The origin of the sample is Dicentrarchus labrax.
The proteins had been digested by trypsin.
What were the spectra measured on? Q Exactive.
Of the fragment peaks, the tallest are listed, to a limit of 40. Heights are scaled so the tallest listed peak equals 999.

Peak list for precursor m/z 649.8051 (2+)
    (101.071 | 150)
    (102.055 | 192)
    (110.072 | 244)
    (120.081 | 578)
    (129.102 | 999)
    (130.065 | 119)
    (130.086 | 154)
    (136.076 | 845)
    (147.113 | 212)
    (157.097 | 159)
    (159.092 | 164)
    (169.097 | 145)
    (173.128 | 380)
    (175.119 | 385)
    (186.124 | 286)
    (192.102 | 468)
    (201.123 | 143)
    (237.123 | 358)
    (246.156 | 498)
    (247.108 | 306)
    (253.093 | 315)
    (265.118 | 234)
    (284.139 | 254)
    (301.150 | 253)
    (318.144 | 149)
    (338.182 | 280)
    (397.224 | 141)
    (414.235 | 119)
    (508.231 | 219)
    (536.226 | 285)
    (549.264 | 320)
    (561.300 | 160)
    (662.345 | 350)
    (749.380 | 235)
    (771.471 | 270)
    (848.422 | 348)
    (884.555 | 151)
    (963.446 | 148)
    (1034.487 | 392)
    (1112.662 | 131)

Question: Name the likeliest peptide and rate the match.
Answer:
* YTADWTSLDAR, secure, 99%

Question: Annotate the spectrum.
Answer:
136.076,imm Y
159.092,imm W
175.119,y1
237.123,a2
246.156,y2
247.108,b2-H2O
265.118,b2
318.144,b3-H2O
561.300,y5
662.345,y6
848.422,y7
963.446,y8
1034.487,y9

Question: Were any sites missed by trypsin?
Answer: It has none.

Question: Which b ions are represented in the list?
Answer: b2.

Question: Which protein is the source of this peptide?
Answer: Alpha-L-fucosidase (LOC127357702, A0A8C4H0D8), residues 29 to 39.